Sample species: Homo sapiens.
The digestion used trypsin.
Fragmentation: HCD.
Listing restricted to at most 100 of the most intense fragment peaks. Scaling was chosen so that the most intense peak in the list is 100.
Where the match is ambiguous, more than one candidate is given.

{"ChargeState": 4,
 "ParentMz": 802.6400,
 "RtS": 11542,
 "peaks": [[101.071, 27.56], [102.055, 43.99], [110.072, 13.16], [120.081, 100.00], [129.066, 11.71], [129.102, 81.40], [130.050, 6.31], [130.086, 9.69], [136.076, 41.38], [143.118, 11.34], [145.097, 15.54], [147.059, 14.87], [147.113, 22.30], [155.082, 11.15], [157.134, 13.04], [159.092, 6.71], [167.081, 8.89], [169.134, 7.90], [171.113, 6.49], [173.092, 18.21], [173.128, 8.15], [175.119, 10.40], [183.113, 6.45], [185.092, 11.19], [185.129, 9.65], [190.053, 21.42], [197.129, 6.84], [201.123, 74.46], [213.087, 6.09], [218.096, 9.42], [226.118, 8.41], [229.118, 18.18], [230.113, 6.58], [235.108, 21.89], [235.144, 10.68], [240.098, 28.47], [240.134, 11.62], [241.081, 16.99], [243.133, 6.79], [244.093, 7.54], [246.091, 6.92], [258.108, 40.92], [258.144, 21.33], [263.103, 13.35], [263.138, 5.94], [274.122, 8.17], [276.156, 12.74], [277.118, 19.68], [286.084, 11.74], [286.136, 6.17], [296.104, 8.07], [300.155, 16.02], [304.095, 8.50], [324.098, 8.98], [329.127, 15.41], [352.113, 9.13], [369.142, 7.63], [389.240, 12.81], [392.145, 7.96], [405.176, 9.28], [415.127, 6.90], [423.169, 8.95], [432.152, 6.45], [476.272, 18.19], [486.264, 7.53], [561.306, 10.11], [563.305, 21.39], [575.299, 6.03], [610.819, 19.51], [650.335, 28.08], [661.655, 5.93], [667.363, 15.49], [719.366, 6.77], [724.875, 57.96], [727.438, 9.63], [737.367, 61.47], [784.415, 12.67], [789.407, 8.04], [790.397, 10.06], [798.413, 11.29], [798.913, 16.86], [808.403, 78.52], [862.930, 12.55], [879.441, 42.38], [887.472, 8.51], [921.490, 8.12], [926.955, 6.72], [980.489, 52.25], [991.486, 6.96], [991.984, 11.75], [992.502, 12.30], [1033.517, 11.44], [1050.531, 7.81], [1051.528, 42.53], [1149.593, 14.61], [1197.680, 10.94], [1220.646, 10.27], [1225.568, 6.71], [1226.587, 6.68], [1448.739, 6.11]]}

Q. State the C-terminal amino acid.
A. K = lysine.

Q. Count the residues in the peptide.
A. The peptide has 28 residues.

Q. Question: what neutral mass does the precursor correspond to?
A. Neutral mass: 3206.531 Da; formula: (m/z − 1.00728) × 4.

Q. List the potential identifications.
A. DIKEKLC[Carbamidomethyl]YVALDFEQEM[Oxidation]ATVASSSSLEK
ID confidence: very high

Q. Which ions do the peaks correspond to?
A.
mz,ion
101.071,Imm-Q
102.055,Imm-E
120.081,Imm-F
129.102,y1-H2O
130.086,y1-NH3
136.076,Imm-Y
143.118,VA-CO internal
145.097,AT-CO internal
147.113,y1
155.082,AT-H2O internal
157.134,AL-CO internal
171.113,VA internal
173.092,AT internal
185.129,AL internal
201.123,a2
229.118,b2
230.113,EQ-CO internal
235.108,DF-CO internal
235.144,YV-CO internal
240.098,EQ-H2O internal
243.133,LE internal
258.108,EQ internal
258.144,y2-H2O
263.103,DF internal
263.138,YV internal
274.122,LC[Carbamidomethyl] internal
276.156,y2
277.118,FE internal
300.155,ALD internal
389.240,y3
392.145,DFE internal
405.176,FEQ internal
423.169,C[Carbamidomethyl]YV internal
476.272,y4
486.264,b4
563.305,y5
575.299,b9^2
610.819,b10^2
650.335,y6
667.363,b11^2
719.366,y7-H2O
724.875,b12^2
727.438,b6
737.367,y7
789.407,b13-H2O^2
790.397,y8-H2O
798.413,b13^2
798.913,b13^2+i
808.403,y8
862.930,b14^2
887.472,b7
926.955,b15^2
991.486,b16^2
991.984,b16^2+i
1033.517,b8-NH3
1050.531,b8
1149.593,b9
1220.646,b10
1226.587,y12
1448.739,b12

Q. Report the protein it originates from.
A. POTE ankyrin domain family member F (POTEF, A5A3E0), residues 911 to 938.

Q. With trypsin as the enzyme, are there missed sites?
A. It contains 2, located after K3 and K5.

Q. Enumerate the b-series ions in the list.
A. b2, b4, b6, b7, b8, b9, b10, b11, b12, b13, b14, b15 and b16.